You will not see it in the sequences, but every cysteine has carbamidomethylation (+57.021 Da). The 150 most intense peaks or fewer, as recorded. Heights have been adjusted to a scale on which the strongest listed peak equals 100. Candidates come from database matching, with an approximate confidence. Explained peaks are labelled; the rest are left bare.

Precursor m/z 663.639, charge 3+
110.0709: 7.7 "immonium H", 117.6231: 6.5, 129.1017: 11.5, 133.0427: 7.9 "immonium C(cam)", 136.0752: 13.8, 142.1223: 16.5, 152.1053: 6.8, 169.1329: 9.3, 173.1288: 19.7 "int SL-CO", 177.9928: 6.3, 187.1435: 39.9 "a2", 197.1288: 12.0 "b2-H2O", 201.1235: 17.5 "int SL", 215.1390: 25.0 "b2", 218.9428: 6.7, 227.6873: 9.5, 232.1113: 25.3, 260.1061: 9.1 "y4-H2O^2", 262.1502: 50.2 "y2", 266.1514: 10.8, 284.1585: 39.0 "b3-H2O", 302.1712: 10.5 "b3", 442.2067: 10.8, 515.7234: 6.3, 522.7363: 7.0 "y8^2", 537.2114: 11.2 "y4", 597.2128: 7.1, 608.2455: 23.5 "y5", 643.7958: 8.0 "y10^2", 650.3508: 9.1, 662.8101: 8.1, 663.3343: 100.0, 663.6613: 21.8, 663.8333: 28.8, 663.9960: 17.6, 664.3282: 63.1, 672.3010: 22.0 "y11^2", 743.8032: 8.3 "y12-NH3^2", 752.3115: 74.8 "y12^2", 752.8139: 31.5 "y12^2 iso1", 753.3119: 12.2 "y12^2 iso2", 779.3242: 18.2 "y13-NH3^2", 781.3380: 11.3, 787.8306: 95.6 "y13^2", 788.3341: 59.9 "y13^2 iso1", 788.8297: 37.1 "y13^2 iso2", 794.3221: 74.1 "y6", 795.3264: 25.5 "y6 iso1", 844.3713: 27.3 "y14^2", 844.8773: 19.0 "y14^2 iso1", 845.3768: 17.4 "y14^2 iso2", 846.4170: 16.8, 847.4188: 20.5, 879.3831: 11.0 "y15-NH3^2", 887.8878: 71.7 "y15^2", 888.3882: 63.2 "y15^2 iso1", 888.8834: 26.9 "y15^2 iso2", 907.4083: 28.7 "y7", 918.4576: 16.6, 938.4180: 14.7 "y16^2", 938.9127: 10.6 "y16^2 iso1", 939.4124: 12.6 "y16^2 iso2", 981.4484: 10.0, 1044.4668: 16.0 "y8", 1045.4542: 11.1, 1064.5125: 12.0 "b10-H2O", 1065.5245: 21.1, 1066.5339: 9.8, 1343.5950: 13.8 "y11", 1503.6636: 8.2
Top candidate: LTSLACGNQHIWACDSR - high, 99%
Bonds covered: 13 of 16
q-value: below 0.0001
From protein: Tectonin beta-propeller repeat-containing protein 2 (TECPR2, O15040)
Position in protein: 1218-1234
Taxon: Homo sapiens
Measured neutral mass: 1987.895 Da
Order not shown by the fragments: N8-Q9, C14-D15, S16-R17

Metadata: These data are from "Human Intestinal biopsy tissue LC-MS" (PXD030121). The sample is from Homo sapiens. Experimental condition: material: colon biopsy tissue; clinical group: severe ulcerative colitis; treatment: none (no infliximab history). The proteins had been digested by trypsin. Acquisition: HCD on Orbitrap Exploris 480.